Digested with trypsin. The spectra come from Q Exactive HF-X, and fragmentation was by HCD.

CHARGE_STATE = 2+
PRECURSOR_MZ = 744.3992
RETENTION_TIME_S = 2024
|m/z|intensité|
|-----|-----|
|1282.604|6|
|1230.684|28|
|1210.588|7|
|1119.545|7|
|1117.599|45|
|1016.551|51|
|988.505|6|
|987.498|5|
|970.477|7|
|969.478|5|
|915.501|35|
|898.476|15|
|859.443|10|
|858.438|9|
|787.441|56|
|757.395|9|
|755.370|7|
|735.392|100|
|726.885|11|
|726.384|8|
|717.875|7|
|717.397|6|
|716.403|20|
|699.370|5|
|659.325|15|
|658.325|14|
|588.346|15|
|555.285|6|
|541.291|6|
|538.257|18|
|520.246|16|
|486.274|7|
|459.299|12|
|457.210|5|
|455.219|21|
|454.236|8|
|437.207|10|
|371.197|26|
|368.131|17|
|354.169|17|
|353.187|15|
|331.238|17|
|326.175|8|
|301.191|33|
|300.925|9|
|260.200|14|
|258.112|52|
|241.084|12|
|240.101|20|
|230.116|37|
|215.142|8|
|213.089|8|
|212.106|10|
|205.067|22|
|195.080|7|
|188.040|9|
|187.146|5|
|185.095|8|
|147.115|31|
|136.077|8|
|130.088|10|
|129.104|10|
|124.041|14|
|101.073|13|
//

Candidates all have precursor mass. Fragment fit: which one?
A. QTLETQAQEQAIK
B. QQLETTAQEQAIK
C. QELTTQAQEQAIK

Candidate C. b and y ions with a match: 10 for A, 7 for B and 13 for C.

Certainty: 99%
Matched peaks: a1 101.073, y1-H2O 129.104, y1-NH3 130.088, y1 147.115, internal LT-CO 187.146, internal LT 215.142, a2 230.116, b2-H2O 240.101, b2-NH3 241.084, b2 258.112, y2 260.200, y3 331.238, b3-H2O 353.187, b3-NH3 354.169, b3 371.197, b4-H2O 454.236, b4-NH3 455.219, internal QAQE 457.210, y4 459.299, b5-H2O 555.285, y5 588.346, y6-NH3 699.370, y6 716.403, precursor-H2O(2+) 735.392, b7-NH3 755.370, y7 787.441, y8-NH3 898.476, y8 915.501, y9 1016.551, y10 1117.599, b11-H2O 1210.588, y11 1230.684
Further peaks fit a co-eluting peptide: GM[Oxidation]YMQTVGDANPGK/2 at m/z 742.84, with b2 205.067, y3 301.191, b3 368.131, y5 486.274, y7 658.325, y8 757.395, y9 858.438